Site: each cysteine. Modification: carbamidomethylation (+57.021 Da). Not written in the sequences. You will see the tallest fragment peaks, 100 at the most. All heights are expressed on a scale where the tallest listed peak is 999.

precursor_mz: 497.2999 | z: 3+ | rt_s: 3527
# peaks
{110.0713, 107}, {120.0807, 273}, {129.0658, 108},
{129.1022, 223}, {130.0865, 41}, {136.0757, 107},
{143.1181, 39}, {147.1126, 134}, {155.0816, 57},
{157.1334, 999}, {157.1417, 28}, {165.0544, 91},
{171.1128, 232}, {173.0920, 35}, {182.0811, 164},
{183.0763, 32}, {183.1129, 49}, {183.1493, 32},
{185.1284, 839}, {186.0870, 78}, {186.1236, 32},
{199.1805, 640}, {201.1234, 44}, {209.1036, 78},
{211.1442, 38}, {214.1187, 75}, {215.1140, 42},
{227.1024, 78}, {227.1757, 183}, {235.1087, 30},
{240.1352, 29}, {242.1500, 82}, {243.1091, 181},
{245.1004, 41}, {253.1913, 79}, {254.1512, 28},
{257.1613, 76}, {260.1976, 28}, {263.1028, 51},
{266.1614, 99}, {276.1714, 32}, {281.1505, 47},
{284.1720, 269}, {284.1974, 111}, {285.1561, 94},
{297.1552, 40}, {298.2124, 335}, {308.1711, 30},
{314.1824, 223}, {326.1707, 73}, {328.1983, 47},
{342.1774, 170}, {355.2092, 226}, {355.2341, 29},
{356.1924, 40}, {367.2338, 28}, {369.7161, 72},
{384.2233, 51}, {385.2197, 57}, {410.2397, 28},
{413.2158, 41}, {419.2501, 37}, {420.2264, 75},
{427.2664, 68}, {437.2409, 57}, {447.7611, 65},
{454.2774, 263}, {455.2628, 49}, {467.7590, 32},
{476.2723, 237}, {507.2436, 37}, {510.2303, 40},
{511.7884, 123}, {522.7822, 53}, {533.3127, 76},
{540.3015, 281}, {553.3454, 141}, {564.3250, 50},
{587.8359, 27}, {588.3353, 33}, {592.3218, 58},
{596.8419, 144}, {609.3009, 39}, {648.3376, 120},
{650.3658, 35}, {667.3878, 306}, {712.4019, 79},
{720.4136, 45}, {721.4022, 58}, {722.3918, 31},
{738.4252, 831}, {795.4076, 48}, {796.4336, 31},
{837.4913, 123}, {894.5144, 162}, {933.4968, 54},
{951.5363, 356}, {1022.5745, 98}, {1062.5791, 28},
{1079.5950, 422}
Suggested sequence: ALIIGAGGVANVVAHK
Match probability: 0.99
Not ruled out: n/a
PTMs: none; Formula: C67H116N20O18; Theoretical neutral mass: 1488.8776 Da; Mass error: +0.1 ppm; Bond coverage: 14 of 15; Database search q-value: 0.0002
Fragment annotation:
imm. H: 110.07
internal GA: 129.07
y1-H2O: 129.10
y1-NH3: 130.09
internal IG-CO: 143.12
y1: 147.11
a2: 157.13
internal IG: 171.11
b2: 185.13
internal AN: 186.09
internal NV-CO: 186.12
internal LI-CO: 199.18
internal AH: 209.10
internal NV: 214.12
internal LI: 227.18
internal IGA: 242.15
internal GAGG: 243.11
y2-H2O: 266.16
y2: 284.17
internal IIG: 284.20
internal VAN: 285.16
b3: 298.21
internal VAH: 308.17
internal GVAN: 342.18
y3: 355.21
internal IIGA: 355.23
y7++: 369.72
internal VANV: 384.22
y8++: 419.25
y9++: 447.76
y4: 454.28
y10-NH3++: 467.76
y10++: 476.27
y11++: 511.79
y12++: 540.30
y5: 553.35
y13-NH3++: 588.34
y13++: 596.84
y6-NH3: 650.37
y6: 667.39
y7-NH3: 721.40
y7: 738.43
y8: 837.49
y9: 894.51
y10: 951.54
y11: 1022.57
y12: 1079.60
Looks chimeric with: EAFDICLK (2+), giving y2 260.20, y3 420.23, y4 533.31, y5 648.34, y6 795.41

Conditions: Digestion was done with trypsin. These are HCD spectra acquired on Orbitrap Exploris 480.